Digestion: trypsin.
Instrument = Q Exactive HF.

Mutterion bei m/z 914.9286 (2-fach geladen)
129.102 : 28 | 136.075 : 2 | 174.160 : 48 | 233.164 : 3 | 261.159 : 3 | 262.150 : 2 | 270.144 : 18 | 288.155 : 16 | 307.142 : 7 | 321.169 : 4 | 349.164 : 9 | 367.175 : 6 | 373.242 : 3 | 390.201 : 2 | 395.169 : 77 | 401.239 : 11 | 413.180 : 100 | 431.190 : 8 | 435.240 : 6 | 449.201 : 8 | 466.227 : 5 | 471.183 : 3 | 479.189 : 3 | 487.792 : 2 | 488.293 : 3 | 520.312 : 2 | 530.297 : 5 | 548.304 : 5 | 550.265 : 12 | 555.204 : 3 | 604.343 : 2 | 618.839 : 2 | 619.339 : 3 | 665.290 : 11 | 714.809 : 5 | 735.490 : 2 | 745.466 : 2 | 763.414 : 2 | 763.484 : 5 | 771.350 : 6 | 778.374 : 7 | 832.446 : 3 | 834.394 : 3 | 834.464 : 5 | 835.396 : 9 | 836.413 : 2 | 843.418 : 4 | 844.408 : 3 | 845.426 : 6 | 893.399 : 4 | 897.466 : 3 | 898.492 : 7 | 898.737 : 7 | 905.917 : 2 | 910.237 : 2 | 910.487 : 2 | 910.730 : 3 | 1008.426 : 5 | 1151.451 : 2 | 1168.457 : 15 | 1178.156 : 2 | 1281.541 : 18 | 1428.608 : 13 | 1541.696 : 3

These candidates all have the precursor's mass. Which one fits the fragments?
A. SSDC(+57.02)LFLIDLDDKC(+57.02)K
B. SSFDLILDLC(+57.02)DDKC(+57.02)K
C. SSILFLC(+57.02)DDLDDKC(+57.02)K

Choice C, SSILFLC(+57.02)DDLDDKC(+57.02)K. How many b and y ions does each candidate match? 6 for A, 4 for B and 16 for C.

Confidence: 99%
Peak labels:
m/z 307.142: y2
m/z 435.240: y3
m/z 550.265: y4
m/z 665.290: y5
m/z 778.374: y6
m/z 893.399: y7
m/z 1008.426: y8
m/z 1168.457: y9
m/z 1281.541: y10
m/z 1428.608: y11
m/z 714.809: y11^2
m/z 1541.696: y12
m/z 771.350: y12^2
m/z 288.155: b3
m/z 401.239: b4
m/z 548.304: b5
m/z 129.102: y1-H2O
m/z 270.144: b3-H2O
m/z 530.297: b5-H2O
m/z 373.242: a4
m/z 520.312: a5
m/z 905.917: prec-H2O^2